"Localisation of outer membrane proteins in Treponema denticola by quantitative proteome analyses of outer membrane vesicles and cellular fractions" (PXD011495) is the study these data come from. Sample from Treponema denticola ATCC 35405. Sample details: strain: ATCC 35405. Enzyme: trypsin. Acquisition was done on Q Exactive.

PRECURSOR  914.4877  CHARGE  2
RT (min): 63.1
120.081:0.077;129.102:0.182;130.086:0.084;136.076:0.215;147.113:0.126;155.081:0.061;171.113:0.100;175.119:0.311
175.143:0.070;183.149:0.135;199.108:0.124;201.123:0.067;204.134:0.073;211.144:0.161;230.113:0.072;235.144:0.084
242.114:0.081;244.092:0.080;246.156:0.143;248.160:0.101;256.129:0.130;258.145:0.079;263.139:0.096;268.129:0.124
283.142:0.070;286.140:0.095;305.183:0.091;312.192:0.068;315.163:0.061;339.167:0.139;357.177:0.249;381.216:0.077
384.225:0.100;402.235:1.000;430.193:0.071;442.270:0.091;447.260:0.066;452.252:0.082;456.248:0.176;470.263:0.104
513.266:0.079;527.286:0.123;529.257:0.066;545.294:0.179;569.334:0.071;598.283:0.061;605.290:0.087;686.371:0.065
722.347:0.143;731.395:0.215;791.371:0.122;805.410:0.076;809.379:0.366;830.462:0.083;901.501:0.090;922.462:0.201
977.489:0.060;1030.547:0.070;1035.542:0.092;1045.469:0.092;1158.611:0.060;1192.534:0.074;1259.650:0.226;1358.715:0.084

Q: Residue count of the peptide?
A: It contains 18 residues.

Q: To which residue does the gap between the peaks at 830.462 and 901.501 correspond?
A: Difference 71.039, in line with alanine (A) (residue mass 71.037).

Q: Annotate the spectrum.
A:
m/z 147.113: y1 +K
m/z 248.160: y2 +T
m/z 305.183: y3 +G
m/z 402.235: y4 +P
m/z 545.294: y5 +E[+14.0157]
m/z 731.395: y7 +SV
m/z 830.462: y8 +V
m/z 901.501: y9 +A
m/z 1030.547: y10 +E
m/z 1158.611: y11 +Q
m/z 1259.650: y12 +T
m/z 1358.715: y13 +V
m/z 211.144: b2 +LP
m/z 312.192: b3 +T
m/z 470.263: b5 +SA
m/z 569.334: b6 +V
m/z 129.102: y1-18
m/z 130.086: y1-17
m/z 384.225: y4-18
m/z 527.286: y5-18
m/z 381.216: b4-18
m/z 452.252: b5-18
m/z 183.149: a2
m/z 442.270: a5
m/z 155.081: internal PG
m/z 171.113: internal AV
m/z 199.108: internal PT
m/z 201.123: internal VT
m/z 230.113: internal TQ
m/z 256.129: internal PGT
m/z 258.145: internal SAV
m/z 268.129: internal PTS-18
m/z 286.140: internal PTS
m/z 357.177: internal PTSA
m/z 430.193: internal TQEA
m/z 456.248: internal PTSAV

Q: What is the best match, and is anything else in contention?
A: LPTSAVTQEAVSVE[+14.0157]PGTK - 90%

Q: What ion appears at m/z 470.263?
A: m/z: 470.263 | Ion: b5 | Description: the first 5 residues (LPTSA), charge 1+

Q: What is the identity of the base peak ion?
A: m/z 402.235 is due to y4, that is, the last 4 residues (PGTK), charge 1+.